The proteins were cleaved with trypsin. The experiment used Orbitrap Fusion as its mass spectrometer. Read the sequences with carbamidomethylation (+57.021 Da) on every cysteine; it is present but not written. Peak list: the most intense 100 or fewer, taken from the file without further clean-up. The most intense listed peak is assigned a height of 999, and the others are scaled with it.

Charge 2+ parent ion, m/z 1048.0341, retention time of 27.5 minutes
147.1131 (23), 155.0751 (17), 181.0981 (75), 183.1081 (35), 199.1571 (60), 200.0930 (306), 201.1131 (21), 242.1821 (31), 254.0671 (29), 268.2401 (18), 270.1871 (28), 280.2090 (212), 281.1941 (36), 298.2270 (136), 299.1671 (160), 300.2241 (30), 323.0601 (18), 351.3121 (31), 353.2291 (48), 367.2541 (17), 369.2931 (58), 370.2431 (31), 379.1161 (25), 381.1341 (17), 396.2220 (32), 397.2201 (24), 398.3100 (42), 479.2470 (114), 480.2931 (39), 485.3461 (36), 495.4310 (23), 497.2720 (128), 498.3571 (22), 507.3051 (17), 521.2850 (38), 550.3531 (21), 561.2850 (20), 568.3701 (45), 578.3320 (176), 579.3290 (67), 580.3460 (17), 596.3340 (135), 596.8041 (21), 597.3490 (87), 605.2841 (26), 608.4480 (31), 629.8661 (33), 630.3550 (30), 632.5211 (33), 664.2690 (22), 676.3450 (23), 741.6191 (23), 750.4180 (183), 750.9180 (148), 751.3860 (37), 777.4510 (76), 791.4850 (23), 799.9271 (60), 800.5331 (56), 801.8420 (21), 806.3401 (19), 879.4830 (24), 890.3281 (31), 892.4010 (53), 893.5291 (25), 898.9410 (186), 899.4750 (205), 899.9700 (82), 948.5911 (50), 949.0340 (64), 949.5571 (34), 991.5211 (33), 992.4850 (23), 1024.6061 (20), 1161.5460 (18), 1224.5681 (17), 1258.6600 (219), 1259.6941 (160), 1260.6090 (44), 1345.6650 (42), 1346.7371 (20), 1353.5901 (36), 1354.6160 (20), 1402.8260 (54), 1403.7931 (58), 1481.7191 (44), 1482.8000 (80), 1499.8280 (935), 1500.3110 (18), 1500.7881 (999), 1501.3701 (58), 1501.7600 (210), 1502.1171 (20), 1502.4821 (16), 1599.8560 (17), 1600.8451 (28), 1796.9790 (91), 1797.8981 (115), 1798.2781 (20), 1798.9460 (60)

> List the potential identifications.
1. AQVPTVPGSPGLVDTAEEAEK 99%

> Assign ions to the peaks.
y1 147.1131, y5 605.2841, y8 892.4010, y11 1161.5460, y12 1258.6600, y13 1345.6650, y16 2+ 799.9271, y18 2+ 898.9410, b3 299.1671, b4 396.2220, b5 497.2720, b6 596.3340, b8 750.4180, b11 991.5211, y15-H2O 1481.7191, b5-H2O 479.2470, b6-H2O 578.3320, b7-NH3 676.3450, b6-H2O isotope 579.3290